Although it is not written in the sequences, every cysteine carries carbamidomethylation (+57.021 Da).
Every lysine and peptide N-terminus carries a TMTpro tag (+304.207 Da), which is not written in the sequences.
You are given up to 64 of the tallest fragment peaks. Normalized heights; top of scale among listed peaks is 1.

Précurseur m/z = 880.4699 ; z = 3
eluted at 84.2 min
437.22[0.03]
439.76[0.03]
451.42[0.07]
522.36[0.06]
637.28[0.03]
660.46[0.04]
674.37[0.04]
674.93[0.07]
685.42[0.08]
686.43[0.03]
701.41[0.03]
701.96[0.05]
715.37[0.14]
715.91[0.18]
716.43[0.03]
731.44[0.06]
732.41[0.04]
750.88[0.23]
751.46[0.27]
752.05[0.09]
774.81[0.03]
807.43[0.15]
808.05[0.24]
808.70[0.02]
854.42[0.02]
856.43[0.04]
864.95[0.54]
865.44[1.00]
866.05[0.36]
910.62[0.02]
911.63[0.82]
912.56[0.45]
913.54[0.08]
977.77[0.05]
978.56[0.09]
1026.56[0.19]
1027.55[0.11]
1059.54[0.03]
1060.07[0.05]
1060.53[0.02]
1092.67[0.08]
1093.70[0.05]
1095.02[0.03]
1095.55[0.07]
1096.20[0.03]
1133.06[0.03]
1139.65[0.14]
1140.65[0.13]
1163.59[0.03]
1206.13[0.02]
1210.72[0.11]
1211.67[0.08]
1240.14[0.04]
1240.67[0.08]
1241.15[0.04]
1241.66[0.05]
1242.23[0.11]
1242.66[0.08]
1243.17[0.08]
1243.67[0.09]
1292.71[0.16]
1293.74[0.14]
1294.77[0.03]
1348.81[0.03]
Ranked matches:
#1 AGGAVAFVDAEHALDPEYAK 0.99
Elemental formula: C107[13C]14H185N25[15N]4O36; Matched intensity: 58%; Backbone bonds with an ion: 12 of 19; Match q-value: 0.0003; Observed mass: 2638.388 Da; Stretches of unproven order: A1-V5, F7-D9, P16-E17
Marked peaks:
m/z 865.44: b(15)++
m/z 911.63: y(5)
m/z 912.56: y(5) 13C
m/z 750.88: b(13)++
m/z 1026.56: y(6)
m/z 1292.71: b(11)
m/z 807.43: b(14)++
m/z 1293.74: b(11) 13C
m/z 715.37: b(12)++
m/z 1139.65: y(7)
m/z 1140.65: y(7) 13C
m/z 1027.55: y(6) 13C
m/z 1210.72: y(8)
m/z 1211.67: y(8) 13C
m/z 1092.67: b(9)
m/z 685.42: y(3)
m/z 451.42: y(1)
m/z 522.36: y(2)
m/z 731.44: b(6)
m/z 1093.70: b(9) 13C
m/z 660.46: b(5)
m/z 674.37: y(9)++
m/z 1163.59: b(10)
m/z 1059.54: b(18)++
m/z 686.43: y(3) 13C

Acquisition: Species sampled: Streptomyces formicae. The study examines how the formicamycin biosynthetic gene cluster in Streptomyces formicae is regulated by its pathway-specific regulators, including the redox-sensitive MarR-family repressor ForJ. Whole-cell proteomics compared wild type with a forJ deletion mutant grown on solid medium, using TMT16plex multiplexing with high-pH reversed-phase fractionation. The sample: material: whole-cell biomass; medium: SFM agar; time: 5 days growth. For digestion, trypsin was used. Fragmentation by CID; spectra measured on Orbitrap Eclipse. Fragment m/z values are accurate only to about 0.5.